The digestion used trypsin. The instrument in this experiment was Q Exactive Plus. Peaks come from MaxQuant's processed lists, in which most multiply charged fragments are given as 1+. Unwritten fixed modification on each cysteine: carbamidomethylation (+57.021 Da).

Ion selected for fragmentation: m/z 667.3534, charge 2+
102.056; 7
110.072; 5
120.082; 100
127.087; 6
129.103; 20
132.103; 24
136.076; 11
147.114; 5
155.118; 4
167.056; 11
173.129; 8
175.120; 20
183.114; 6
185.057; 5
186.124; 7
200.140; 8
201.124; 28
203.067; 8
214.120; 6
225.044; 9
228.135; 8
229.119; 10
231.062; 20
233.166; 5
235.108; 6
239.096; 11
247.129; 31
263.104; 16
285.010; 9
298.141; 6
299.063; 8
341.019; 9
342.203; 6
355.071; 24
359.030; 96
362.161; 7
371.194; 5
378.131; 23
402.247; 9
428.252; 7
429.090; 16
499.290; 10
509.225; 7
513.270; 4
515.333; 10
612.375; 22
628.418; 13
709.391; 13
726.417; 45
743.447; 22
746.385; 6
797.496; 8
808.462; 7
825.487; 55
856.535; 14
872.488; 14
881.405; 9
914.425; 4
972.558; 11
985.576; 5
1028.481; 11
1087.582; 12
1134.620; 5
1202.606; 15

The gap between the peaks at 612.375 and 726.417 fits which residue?
The step is 114.042; asparagine (N) has residue mass 114.043 and matches it.

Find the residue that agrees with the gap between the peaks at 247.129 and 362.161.
Observed 115.032, residue mass 115.027, matched to aspartate (D).

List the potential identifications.
KLADALNVFDDL, probability 98%

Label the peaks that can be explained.
m/z 120.082: F immonium
m/z 132.103: y1
m/z 229.119: y2-H2O
m/z 247.129: y2
m/z 362.161: y3
m/z 371.194: internal LADA
m/z 378.131: internal FDD
m/z 428.252: b4
m/z 499.290: b5
m/z 509.225: y4
m/z 612.375: b6
m/z 709.391: b7-NH3
m/z 726.417: b7
m/z 797.496: a8
m/z 808.462: b8-NH3
m/z 825.487: b8
m/z 972.558: b9
m/z 1087.582: b10
m/z 1202.606: b11

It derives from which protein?
DNA repair protein RadA (radA, A0A7H8U9C8), residues 450 to 461.